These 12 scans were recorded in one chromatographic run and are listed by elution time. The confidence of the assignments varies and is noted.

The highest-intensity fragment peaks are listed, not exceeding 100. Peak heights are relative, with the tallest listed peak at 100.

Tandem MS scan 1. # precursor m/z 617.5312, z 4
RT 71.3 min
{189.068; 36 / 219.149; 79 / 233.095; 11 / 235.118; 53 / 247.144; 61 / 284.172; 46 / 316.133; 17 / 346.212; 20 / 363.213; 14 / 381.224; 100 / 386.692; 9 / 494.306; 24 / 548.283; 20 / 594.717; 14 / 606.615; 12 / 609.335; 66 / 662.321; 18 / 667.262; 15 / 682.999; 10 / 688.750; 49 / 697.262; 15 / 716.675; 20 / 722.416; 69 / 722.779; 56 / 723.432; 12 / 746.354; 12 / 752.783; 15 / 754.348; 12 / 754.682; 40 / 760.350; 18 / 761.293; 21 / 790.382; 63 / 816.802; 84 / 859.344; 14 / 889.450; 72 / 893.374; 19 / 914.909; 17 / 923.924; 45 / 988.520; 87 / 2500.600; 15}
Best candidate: GMMTTVHSYTNDQQILDLPHK + a calcium ion in place of two protons (+37.947 Da) (site open)
Chance of being right: 0.90
Observed mass: 2466.096 Da
Ions assigned:
381.224,y3
816.802,b14^2+
722.416,y6
609.335,y5
235.118,internal PH
688.750,b12^2+
284.172,y2
923.924,y15^2+
189.068,b2
494.306,y4
716.675,y18^3+
760.350,y19^3+
914.909,y15-H2O^2+
752.783,b13^2+
363.213,y3-H2O
233.095,internal MT
682.999,y17^3+

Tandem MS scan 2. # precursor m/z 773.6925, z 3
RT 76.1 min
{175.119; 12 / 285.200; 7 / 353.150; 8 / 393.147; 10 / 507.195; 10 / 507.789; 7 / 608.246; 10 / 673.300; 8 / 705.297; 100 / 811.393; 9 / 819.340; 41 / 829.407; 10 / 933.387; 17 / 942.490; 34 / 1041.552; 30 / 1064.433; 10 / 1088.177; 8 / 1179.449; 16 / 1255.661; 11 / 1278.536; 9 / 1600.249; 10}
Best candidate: N(deam)KGVLNDSIVVDMNNPTC(cam)GDR
Chance of being right: 0.60
Not ruled out: NKGVLN(deam)DSIVVDMNNPTC(cam)GDR (0.35)
Observed mass: 2318.056 Da
Ions assigned, assuming the first:
705.297,y6
819.340,y7
942.490,b9
1041.552,b10
933.387,y8
1179.449,y10
175.119,y1
1255.661,b12
507.195,y4
829.407,b8
608.246,y5
1064.433,y9
811.393,b8-H2O
1278.536,y11
353.150,y6^2+

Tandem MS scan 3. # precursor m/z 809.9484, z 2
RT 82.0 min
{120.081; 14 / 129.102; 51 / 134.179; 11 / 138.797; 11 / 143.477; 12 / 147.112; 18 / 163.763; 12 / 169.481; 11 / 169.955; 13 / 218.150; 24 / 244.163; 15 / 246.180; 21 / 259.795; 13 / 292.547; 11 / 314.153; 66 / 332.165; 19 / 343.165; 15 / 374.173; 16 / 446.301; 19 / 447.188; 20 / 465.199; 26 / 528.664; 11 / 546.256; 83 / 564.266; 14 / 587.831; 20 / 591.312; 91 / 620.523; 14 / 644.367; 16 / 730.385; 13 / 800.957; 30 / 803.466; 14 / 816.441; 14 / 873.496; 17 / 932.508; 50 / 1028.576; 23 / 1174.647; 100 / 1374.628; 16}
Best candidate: MSLIGK(cam)EVLPFEAK
Chance of being right: 0.75
Observed mass: 1617.882 Da
Ions assigned:
1174.647,y10
591.312,y5
314.153,b3-H2O
129.102,y1-H2O
932.508,y8
800.957,precursor-H2O^2+
218.150,y2
1028.576,b9
587.831,y10^2+
332.165,b3
147.112,y1
374.173,internal PFE
644.367,y11^2+
803.466,y7
120.081,imm F
816.441,b7

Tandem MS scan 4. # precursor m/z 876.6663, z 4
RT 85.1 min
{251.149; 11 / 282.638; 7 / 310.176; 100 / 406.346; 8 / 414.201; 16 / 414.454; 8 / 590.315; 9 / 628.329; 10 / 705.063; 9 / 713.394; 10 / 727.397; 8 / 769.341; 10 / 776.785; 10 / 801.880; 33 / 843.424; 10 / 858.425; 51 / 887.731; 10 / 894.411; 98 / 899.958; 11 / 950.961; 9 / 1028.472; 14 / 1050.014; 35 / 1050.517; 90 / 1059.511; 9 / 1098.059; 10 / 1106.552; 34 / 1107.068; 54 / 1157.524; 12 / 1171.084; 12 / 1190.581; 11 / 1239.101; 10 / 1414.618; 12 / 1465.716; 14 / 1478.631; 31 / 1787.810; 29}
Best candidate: ALADKEVDANYFQHIPYLEQEMKENTDYK with an M+1 precursor
Chance of being right: 0.90
Modified residues: none | Explained intensity: 52% | Observed mass: 3502.636 Da (M+1 peak)
Ions assigned:
310.176,y2
894.411,y14^2+
858.425,b15^2+
801.880,b14^2+
1787.810,y14
1028.472,y8
1465.716,b13
1414.618,y11
1157.524,y9
1190.581,b11
251.149,internal HI
628.329,b6
769.341,y6
950.961,y15^2+
727.397,b7

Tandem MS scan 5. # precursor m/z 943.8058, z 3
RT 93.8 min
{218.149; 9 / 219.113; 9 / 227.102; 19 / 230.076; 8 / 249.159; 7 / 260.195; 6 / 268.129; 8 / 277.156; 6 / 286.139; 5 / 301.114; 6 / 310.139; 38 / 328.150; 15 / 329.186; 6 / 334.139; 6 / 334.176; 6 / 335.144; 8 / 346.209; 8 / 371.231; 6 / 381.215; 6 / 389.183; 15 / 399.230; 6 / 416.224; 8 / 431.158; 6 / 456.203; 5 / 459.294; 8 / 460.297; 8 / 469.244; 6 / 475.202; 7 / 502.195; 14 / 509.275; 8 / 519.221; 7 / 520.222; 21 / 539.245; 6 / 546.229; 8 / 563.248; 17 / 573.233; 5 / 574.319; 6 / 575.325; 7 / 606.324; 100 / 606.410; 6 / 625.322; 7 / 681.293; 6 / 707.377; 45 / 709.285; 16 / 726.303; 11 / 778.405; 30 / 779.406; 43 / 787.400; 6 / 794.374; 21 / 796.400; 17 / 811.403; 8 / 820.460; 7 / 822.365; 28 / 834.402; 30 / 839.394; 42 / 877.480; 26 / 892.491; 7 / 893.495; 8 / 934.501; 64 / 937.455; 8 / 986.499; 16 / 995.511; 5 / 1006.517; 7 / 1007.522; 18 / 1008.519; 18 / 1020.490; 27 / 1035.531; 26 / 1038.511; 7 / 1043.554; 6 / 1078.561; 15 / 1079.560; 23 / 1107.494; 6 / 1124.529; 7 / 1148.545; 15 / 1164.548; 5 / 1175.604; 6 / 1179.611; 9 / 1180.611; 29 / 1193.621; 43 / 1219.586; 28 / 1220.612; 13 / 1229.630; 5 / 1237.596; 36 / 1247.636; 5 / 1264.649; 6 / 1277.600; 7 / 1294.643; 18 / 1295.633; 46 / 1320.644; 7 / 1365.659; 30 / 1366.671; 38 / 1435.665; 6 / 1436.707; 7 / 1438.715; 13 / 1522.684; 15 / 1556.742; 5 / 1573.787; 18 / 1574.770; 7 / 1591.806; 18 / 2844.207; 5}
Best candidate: LYGYDNIPSTLPETAGTTGGLTPYQAK with an M+1 precursor
Chance of being right: 0.99
Modified residues: none | Explained intensity: 52% | Observed mass: 2828.396 Da (M+1 peak)
Ions assigned:
606.324,y5
934.501,y9
707.377,y6
1193.621,y12
839.394,b7
310.139,internal PET-H2O
1237.596,b11
822.365,b7-NH3
1219.586,b11-H2O
1035.531,y10
877.480,y8
227.102,internal PE
1573.787,y16-H2O
1591.806,y16
796.400,y16^2+
709.285,b6-NH3
986.499,y20-H2O^2+
389.183,internal PYQ
328.150,internal PET
726.303,b6
218.149,y2
268.129,internal PST-H2O
346.209,y3
509.275,y4
230.076,internal DN
811.403,a7
937.455,precursor-H2O^3+
1574.770,y16-NH3
625.322,internal PSTLPE
1124.529,b10
820.460,y7
249.159,a2
329.186,y3-NH3
787.400,y16-H2O^2+
1107.494,b10-NH3
334.176,b3
1175.604,y12-H2O
277.156,b2
1264.649,y13
1043.554,y21-NH3^2+
1247.636,y13-NH3
286.139,internal PST
995.511,y20^2+

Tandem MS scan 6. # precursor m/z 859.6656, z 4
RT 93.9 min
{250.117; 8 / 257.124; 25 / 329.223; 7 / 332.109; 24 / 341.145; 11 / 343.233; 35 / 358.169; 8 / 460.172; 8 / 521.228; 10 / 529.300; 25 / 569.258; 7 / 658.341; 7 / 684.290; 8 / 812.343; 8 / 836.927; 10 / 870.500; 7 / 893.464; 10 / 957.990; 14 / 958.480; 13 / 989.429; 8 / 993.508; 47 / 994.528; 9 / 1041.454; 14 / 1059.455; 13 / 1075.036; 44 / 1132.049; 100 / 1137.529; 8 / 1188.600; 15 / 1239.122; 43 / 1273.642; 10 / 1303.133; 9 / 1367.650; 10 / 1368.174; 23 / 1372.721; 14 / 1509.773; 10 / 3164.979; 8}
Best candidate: AGQTDDLEQTINYAELYHVC(cam)KDIVEGEPVK with an M+1 precursor
Chance of being right: 0.99
Modified residues: carbamidomethylation on C20 | Explained intensity: 83% | Observed mass: 3434.633 Da (M+1 peak)
Ions assigned:
1132.049,y19^2+
993.508,y17^2+
1075.036,y18^2+
1239.122,y21^2+
343.233,y3
529.300,y5
257.124,b3
332.109,internal TDD
1188.600,y20^2+
1372.721,y12
957.990,y16^2+
1041.454,b10-H2O
1059.455,b10
341.145,b4-NH3
1273.642,y11
1509.773,y13
836.927,y14^2+
1367.650,y23^2+
893.464,y15^2+
1303.133,y22^2+
358.169,b4
684.290,b7-NH3
812.343,b8-H2O
658.341,y6
870.500,y8

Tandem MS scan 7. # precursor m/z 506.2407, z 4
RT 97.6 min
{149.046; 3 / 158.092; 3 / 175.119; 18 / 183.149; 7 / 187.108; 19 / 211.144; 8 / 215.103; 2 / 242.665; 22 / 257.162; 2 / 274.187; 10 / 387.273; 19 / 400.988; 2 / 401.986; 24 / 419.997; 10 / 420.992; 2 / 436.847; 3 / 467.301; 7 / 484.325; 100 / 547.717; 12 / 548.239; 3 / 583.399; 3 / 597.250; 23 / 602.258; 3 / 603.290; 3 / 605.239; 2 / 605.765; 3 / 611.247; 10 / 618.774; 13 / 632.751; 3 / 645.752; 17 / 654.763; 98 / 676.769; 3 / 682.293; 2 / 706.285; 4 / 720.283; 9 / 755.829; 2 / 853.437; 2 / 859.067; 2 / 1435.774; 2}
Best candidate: DVTGFVLGGHGDDMVPLVR, carrying a calcium ion in place of two protons (+37.947 Da) at an undetermined site
Chance of being right: 0.40
Observed mass: 2020.934 Da
Ions assigned:
484.325,y4
654.763,b13^2+
597.250,b12^2+
242.665,y4^2+
187.108,a2
387.273,y3
175.119,y1
645.752,b13-H2O^2+
274.187,y2
720.283,b14^2+
211.144,internal PL
183.149,internal PL-CO
467.301,y4-NH3
603.290,y17^3+
583.399,y5
158.092,y1-NH3
257.162,y2-NH3
215.103,b2

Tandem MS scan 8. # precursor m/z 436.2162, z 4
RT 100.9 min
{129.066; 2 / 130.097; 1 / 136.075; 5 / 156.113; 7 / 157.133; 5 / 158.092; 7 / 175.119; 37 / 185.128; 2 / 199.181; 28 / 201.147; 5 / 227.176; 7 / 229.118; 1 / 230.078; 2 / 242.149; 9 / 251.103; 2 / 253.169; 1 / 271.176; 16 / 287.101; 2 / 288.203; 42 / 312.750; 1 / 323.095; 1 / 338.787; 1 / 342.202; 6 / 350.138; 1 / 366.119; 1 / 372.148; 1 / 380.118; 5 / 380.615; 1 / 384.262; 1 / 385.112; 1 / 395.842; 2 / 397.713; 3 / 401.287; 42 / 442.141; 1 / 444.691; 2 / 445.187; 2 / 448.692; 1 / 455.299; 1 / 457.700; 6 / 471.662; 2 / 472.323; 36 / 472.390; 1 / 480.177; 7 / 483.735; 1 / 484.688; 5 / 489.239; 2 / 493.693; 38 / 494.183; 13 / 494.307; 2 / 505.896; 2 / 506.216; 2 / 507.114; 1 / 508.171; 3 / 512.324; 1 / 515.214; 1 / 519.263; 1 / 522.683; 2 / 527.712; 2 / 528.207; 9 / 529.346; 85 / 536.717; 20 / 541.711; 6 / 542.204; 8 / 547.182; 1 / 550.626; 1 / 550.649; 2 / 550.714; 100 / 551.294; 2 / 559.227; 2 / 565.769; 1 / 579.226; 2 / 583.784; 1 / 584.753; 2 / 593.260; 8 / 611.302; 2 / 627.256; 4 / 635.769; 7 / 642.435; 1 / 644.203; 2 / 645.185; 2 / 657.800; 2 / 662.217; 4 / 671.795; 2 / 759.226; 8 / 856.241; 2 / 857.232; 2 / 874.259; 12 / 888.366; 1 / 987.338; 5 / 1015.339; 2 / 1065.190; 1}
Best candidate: LLDYAEAGDNIGALLR with a calcium ion in place of two protons (+37.947 Da); the site is not settled
Chance of being right: 0.90
Observed mass: 1740.836 Da
Ions assigned:
529.346,y5
288.203,y2
401.287,y3
175.119,y1
472.323,y4
199.181,a2
271.176,y2-NH3
242.149,internal IGA
158.092,y1-NH3
227.176,b2
342.202,b3
157.133,internal AL-CO
136.075,imm Y
201.147,y3^2+
185.128,internal AL
129.066,internal AG
583.784,y11^2+
384.262,y3-NH3
455.299,y4-NH3
642.435,y6
483.735,y9^2+
512.324,y5-NH3
229.118,internal LD

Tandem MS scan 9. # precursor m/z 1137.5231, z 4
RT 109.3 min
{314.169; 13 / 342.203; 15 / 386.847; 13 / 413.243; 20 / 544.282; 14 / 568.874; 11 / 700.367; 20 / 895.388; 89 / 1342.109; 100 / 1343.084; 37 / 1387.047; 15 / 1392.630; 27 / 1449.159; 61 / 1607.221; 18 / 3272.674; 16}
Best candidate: VLEAMGVDYIDESEVLTPADEEFHLNKN(deam)EYTVPFVC(cam)GC(cam)R
Chance of being right: 0.30
Not ruled out: VLEAMGVDYIDESEVLTPADEEFHLN(deam)KNEYTVPFVC(cam)GC(cam)R (0.25)
Observed mass: 4546.063 Da
Ions assigned, assuming the first:
1342.109,y22^2+
895.388,y7
1449.159,y24^2+
1392.630,y23^2+
700.367,b7
413.243,b4
342.203,b3
544.282,b5

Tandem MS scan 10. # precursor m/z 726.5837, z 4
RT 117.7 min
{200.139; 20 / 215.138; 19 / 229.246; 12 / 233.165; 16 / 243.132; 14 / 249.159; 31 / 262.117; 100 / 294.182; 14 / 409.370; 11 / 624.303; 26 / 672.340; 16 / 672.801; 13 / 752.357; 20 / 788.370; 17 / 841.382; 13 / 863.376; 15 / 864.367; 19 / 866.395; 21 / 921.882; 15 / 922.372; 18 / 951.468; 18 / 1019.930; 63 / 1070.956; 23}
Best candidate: FNIEFITPVDGAFLEYEQQSENFK and a potassium ion in place of a proton (+37.956 Da), position not fixed by the fragments
Chance of being right: 0.40
Observed mass: 2902.306 Da
Ions assigned:
262.117,b2
1019.930,y17^2+
624.303,y5
752.357,y6
215.138,internal IT
864.367,y14^2+
921.882,y15^2+
243.132,internal IE
294.182,y2

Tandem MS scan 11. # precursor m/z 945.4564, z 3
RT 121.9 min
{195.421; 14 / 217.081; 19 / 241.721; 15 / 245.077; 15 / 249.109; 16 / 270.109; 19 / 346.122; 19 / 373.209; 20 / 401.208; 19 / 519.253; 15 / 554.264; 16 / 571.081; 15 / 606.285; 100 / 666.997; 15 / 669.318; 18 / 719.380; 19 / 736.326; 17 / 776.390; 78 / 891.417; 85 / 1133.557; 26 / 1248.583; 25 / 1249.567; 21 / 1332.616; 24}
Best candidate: ATDLQSIQDEISALTDEIDGISNRTE
Chance of being right: 0.90
Modified residues: none | Explained intensity: 72% | Observed mass: 2833.347 Da
Ions assigned:
606.285,y5
891.417,y8
776.390,y7
1133.557,y10
1248.583,y11
373.209,a4
270.109,b3-H2O
217.081,internal TD
346.122,internal TDE
401.208,b4
249.109,y2
245.077,internal DE
519.253,y4

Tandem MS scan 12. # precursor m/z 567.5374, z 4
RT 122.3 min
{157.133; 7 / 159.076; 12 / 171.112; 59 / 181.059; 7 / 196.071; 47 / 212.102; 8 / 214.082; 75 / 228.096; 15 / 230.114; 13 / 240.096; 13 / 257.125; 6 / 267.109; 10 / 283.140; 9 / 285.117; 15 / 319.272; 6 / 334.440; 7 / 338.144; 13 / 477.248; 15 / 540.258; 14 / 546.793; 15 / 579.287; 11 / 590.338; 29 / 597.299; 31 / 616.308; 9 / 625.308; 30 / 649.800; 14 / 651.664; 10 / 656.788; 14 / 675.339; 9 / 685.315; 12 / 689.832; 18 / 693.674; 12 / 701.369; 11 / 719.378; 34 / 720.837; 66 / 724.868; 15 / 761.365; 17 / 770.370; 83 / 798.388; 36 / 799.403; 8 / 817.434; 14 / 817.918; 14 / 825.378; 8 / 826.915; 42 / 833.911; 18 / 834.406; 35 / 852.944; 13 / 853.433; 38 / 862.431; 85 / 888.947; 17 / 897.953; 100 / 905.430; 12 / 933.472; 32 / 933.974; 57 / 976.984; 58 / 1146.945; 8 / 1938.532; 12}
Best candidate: GLGSSAAAIVAAIELADELC(cam)GLK with a calcium ion in place of two protons (+37.947 Da); the site is not settled
Chance of being right: 0.90
Observed mass: 2266.120 Da
Ions assigned:
897.953,y17^2+
862.431,y16^2+
770.370,y14^2+
720.837,y13^2+
171.112,b2
976.984,y19^2+
933.974,y18^2+ 13C
826.915,y15^2+
853.433,y16-H2O^2+
834.406,y7
719.378,y6
933.472,y18^2+
597.299,b8-H2O
590.338,y5
761.365,y14-H2O^2+
888.947,y17-H2O^2+
477.248,y4
649.800,y11^2+
817.918,y15-H2O^2+
230.114,internal SAA
159.076,internal SA
685.315,y12^2+
905.430,y8
701.369,y6-H2O
212.102,internal SAA-H2O

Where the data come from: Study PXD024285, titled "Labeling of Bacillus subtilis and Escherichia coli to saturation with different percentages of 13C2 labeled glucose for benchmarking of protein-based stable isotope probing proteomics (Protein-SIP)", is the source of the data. The study's record names Escherichia coli and Bacillus subtilis subsp. subtilis 6051-HGW. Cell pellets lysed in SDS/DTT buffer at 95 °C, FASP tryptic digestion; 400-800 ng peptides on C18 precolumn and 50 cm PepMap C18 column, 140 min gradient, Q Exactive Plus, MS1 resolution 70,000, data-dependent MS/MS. Recorded for this sample: strain: ATCC 6051; material: cells; medium: Bacillus minimal medium with glucose; treatment: glucose-2-13C labeling; dose: 0% 13C2 glucose (natural abundance). Proteolytic enzyme: trypsin. Instrument used: Q Exactive Plus. Fragmentation used: HCD.